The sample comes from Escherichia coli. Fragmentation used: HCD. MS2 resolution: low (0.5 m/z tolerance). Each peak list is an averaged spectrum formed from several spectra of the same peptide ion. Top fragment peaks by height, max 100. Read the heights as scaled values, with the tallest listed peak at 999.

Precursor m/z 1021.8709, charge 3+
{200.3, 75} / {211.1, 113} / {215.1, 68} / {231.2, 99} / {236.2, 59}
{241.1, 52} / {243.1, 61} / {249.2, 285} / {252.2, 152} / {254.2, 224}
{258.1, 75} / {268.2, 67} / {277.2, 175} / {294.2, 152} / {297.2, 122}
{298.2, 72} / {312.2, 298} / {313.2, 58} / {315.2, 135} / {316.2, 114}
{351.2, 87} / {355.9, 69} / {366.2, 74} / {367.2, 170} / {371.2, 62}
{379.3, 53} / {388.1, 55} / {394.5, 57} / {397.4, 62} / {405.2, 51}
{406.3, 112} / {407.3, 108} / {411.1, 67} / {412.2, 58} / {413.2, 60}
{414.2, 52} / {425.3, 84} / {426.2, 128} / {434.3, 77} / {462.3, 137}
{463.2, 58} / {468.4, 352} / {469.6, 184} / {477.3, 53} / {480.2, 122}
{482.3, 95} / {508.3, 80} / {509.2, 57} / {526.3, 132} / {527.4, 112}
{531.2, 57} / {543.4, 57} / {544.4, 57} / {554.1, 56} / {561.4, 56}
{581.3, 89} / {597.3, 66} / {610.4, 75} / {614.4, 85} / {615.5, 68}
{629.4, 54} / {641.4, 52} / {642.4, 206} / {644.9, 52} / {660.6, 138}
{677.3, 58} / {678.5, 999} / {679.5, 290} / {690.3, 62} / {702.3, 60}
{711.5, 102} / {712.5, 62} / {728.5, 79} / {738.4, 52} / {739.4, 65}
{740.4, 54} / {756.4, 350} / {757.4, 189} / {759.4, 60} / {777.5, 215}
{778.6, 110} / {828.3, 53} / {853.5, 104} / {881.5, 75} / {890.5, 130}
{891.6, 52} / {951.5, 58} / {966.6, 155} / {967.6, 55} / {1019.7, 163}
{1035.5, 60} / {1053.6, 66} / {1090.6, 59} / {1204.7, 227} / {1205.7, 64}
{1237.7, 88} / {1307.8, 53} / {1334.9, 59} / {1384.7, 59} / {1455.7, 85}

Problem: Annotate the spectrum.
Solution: 367.2: y3, 468.4: y4, 581.3: y5, 678.5: y6, 777.5: y7, 890.5: y8, 1019.7: y9, 1204.7: y11, 277.2: b2, 406.3: b3, 642.4: b5, 756.4: b6, 853.5: b7, 966.6: b8, 1053.6: b9, 1384.7: b12, 1455.7: b13, 231.2: y2-NH3, 738.4: b6-H2O, 739.4: b6-NH3, 1237.7: b11-H2O, 249.2: a2, 477.3: a4, 679.5: y6 isotope, 757.4: b6 isotope, 778.6: y7 isotope, 891.6: y8 isotope, 967.6: b8 isotope, 1205.7: y11 isotope

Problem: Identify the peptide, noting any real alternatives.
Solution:
1. YIEVHNPLSTTEAQFEGQEIVPITL[Label:13C(6)]TK (secure)

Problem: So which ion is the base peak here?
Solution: The signal at m/z 678.5 is annotated y6: the last 6 residues (PITLTK), charge 1+.

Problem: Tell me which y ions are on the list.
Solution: y3, y4, y5, y6, y7, y8, y9 and y11.

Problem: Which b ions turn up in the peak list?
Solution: b2, b3, b5, b6, b7, b8, b9, b12 and b13.